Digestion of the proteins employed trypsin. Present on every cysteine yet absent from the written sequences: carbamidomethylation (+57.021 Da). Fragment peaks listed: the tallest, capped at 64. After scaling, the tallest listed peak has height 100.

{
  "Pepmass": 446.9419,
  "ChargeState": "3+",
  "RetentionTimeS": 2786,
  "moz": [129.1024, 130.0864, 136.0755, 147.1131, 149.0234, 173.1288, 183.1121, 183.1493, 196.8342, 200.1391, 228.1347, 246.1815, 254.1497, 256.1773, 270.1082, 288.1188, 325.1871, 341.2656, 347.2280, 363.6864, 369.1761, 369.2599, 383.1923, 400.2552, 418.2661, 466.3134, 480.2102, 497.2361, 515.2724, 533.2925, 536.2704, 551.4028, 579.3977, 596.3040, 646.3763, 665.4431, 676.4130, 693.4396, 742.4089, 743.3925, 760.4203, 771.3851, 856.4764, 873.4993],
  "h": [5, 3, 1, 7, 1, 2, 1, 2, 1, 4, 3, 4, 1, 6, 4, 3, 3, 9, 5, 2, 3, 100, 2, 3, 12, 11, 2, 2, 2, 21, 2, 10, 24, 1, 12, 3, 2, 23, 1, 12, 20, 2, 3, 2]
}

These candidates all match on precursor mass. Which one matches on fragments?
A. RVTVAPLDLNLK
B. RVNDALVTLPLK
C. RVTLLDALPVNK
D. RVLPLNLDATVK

Choose D, RVLPLNLDATVK.

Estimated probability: 0.99
Fragment annotation: y1-H2O = 129.10, y1-NH3 = 130.09, y1 = 147.11, int. LN-CO = 200.14, int. LN = 228.13, y2 = 246.18, b2 = 256.18, int. DAT-H2O = 270.11, int. DAT = 288.12, int. PLN = 325.19, a3 = 341.27, y3 = 347.23, b3 = 369.26, y4-H2O = 400.26, y4 = 418.27, b4 = 466.31, y5 = 533.29, a5 = 551.40, b5 = 579.40, y6 = 646.38, a6 = 665.44, b6-NH3 = 676.41, b6 = 693.44, y7-H2O = 742.41, y7-NH3 = 743.39, y7 = 760.42, y8-NH3 = 856.48, y8 = 873.50